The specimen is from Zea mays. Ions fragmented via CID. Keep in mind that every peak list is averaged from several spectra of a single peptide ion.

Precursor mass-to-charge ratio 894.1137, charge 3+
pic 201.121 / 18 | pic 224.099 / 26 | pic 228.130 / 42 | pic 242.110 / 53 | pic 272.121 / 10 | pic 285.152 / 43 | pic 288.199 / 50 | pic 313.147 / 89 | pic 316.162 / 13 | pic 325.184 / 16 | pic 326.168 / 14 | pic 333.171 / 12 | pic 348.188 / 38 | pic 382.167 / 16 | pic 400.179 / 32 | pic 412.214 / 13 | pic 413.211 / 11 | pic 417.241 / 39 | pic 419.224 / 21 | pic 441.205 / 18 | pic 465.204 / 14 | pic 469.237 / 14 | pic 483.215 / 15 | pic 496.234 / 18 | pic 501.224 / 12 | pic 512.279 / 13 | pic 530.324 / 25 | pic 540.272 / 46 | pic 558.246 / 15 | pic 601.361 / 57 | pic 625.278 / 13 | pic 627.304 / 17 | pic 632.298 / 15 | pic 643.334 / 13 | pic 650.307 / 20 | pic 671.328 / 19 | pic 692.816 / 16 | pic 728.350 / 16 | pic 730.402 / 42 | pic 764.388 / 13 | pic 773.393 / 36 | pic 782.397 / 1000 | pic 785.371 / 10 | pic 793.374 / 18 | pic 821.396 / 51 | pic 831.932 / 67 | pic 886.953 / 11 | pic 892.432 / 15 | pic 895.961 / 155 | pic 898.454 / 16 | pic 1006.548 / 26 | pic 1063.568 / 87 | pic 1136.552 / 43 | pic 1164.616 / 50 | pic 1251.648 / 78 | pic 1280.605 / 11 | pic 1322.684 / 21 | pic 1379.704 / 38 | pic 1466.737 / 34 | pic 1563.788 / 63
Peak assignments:
417.241 y4
Proposed sequence: TGNNPGVHPQWNPEYFGAVVVVNGK (possible)